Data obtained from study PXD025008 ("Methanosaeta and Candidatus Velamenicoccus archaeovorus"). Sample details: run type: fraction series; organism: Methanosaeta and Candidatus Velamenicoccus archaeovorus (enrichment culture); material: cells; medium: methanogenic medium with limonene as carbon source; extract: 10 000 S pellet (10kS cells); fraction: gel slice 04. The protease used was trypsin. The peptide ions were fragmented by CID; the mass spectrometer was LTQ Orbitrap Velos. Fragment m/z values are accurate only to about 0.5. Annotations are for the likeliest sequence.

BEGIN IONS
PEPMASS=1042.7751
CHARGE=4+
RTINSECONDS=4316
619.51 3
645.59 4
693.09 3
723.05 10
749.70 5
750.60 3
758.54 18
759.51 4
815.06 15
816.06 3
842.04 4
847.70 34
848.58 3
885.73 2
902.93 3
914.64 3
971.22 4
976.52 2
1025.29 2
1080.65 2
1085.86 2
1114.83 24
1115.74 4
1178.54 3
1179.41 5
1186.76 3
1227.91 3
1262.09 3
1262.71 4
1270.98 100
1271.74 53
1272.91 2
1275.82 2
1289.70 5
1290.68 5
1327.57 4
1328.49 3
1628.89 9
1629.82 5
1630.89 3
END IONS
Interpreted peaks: y11 at 1289.70 | y21^2 at 1114.83 | y22^2 +Q at 1178.54 | y24^2 +PS at 1270.98 | y24^3 at 847.70 | b8 at 976.52 | b10 +PI at 1186.76 | b12^2 +EE at 723.05 | b13^2 +A at 758.54 | b14 +L at 1628.89 | b14^2 at 815.06 | b17^2 +PSQ at 971.22 | b14 13C at 1629.82
Candidate sequences:
1. AMFNDLRQPIEEALPSQPVEVTGLSGVPEAGDHFYVVR, 90%
Modifications: none; Theoretical neutral mass: 4167.0735 Da; Precursor mass error: -0.5 ppm; Backbone bonds with an ion: 8 of 37; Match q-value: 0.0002; Measured neutral mass: 4167.071 Da; Residues the ladder does not order: A1-Q8, P9-I10, P15-S16, P18-V27, P28-R38